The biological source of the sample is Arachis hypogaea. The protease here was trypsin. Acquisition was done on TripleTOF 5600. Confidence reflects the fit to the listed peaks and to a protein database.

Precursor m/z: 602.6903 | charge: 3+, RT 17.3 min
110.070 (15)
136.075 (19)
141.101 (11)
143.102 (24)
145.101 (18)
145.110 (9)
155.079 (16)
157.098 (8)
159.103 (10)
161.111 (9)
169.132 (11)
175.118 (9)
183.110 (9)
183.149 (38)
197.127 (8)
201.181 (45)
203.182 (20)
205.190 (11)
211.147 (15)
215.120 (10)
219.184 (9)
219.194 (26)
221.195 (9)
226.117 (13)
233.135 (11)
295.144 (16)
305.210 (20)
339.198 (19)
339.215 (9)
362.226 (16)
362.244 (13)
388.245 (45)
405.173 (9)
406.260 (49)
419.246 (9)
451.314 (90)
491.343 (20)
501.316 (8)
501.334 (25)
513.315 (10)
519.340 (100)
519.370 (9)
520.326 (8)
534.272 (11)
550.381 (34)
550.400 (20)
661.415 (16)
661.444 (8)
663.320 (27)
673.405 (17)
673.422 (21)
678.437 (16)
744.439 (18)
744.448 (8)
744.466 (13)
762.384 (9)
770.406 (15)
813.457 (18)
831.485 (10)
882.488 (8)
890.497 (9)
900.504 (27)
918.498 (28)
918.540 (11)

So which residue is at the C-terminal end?
Lysine (K)

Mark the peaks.
y_1 +K[+304.2054] at 451.314 | y_2 +V at 550.381 | y_3 +Q at 678.437 | b_1 +[+304.2054]-T at 406.260 | b_2 +L at 519.340 | b_4 +PG at 673.422 | b_5 +A at 744.448 | b_6 +S at 831.485 | b_7 +S at 918.498 | y_3-NH3 at 661.415 | b_2-H2O at 501.334 | b_6-H2O at 813.457 | b_7-H2O at 900.504 | a_2 at 491.343 | PGA internal at 226.117 | PLQ internal at 339.198 | tag ion at 305.210

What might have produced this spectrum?
[+304.2054]-TLPGASSPLQVK[+304.2054] (confidence 99%)